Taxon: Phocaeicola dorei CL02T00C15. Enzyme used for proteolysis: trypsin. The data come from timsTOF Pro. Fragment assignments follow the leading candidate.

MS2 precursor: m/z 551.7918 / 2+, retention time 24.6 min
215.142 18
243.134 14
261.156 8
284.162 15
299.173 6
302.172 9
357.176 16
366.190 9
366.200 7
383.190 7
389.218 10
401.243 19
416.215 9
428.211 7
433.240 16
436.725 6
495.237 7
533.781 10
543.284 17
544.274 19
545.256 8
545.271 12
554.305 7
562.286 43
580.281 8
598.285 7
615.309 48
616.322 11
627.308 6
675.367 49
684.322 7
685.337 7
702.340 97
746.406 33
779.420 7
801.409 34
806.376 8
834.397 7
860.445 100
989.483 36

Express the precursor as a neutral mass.
(m/z − 1.00728) × 2 = 1101.569 Da.

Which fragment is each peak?
261.156 is y2 | 284.162 is b3-H2O | 302.172 is b3 | 389.218 is y4 | 401.243 is b4 | 543.284 is precursor-NH3^2 | 598.285 is y6-NH3 | 615.309 is y6 | 684.322 is y7-H2O | 702.340 is y7 | 801.409 is y8

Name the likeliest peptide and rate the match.
TSLVSPEGANK, 99%

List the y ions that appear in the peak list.
y2, y4, y6, y7 and y8.

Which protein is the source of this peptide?
Beta-galactosidase (CE91St7_45450, A0AA37KMN6), residues 223 to 233; it is shared, with other genes numbering 5.